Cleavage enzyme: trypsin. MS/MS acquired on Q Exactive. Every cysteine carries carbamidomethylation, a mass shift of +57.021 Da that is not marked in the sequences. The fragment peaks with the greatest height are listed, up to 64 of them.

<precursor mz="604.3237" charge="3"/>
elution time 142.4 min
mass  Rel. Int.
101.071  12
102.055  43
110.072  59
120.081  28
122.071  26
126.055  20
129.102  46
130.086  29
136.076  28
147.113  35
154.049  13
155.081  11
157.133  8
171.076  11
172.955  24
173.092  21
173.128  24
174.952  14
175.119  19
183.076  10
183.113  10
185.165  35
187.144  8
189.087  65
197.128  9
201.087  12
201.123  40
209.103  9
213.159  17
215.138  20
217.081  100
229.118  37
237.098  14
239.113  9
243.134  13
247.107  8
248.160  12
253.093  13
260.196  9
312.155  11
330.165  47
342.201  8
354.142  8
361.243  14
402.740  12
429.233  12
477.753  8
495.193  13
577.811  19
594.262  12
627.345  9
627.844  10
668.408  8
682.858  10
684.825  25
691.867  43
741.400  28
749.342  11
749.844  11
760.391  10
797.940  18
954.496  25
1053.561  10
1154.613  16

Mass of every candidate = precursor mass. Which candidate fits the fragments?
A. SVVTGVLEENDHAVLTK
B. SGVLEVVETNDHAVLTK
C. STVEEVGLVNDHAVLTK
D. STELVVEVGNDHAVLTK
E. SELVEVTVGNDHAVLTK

Best fit: E
b and y ions matched: 4 for A, 4 for B, 5 for C, 8 for D and 16 for E.

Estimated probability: 99%
Marked peaks: 102.055 E immonium, 110.072 H immonium, 129.102 y1-H2O, 130.086 y1-NH3, 147.113 y1, 173.128 int VT-CO, 183.113 int VT-H2O, 185.165 int LV-CO, 187.144 int LT-CO, 189.087 a2, 197.128 int LT-H2O, 201.123 int VT, 209.103 int HA, 213.159 int LV, 215.138 int LT, 217.081 b2, 229.118 int VE, 243.134 int EL, 248.160 y2, 253.093 int DH, 312.155 b3-H2O, 330.165 b3, 342.201 int ELV, 361.243 y3, 429.233 b4, 477.753 y9++, 577.811 y11++, 627.345 y12++, 627.844 y12++ 13C, 668.408 y6, 682.858 y13-H2O++, 691.867 y13++, 741.400 y14++, 797.940 y15++, 954.496 y9, 1053.561 y10, 1154.613 y11